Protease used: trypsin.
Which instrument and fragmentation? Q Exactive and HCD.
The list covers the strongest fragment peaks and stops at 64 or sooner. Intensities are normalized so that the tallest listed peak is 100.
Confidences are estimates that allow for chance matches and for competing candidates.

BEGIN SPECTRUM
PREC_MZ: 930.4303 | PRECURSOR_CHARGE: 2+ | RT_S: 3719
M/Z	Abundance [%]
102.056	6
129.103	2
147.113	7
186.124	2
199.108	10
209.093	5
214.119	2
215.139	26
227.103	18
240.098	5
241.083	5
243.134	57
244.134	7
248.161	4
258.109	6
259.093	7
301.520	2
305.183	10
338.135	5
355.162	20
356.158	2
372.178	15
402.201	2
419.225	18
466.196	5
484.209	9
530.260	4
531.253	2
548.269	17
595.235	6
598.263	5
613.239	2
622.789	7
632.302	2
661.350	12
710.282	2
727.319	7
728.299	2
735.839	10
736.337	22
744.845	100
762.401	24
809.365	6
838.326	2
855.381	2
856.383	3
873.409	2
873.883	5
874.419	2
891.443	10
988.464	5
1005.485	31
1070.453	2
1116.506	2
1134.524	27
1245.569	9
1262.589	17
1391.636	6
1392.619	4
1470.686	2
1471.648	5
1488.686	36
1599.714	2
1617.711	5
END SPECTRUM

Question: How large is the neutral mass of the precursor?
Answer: 1858.846 Da, obtained as 2 × (m/z − 1.00728).

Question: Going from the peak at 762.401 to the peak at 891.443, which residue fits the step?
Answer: The gap comes to 129.042. The residue that fits is glutamate (E), residue mass 129.043.

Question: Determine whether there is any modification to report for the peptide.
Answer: No reportable modification.

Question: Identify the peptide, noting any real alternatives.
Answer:
- IEEPEQENETLENGTK (confidence 0.99)

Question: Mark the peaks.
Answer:
mz,ion
102.056,imm. E
129.103,y1-H2O
147.113,y1
199.108,int EP-CO
209.093,int EP-H2O
215.139,a2
227.103,int EP
240.098,int EQ-H2O
241.083,int EE-H2O
243.134,b2
248.161,y2
258.109,int EQ
259.093,int EE
305.183,y3
355.162,int PEQ
372.178,b3
402.201,y4-NH3
419.225,y4
530.260,y5-H2O
548.269,y5
622.789,y11-H2O++
661.350,y6
735.839,y13-H2O++
736.337,y13-NH3++
744.845,y13++
762.401,y7
809.365,y14++
855.381,b7
873.883,y15++
874.419,y8-NH3
891.443,y8
988.464,y9-NH3
1005.485,y9
1116.506,y10-H2O
1134.524,y10
1245.569,y11-NH3
1262.589,y11
1391.636,y12
1470.686,y13-H2O
1471.648,y13-NH3
1488.686,y13
1599.714,y14-H2O
1617.711,y14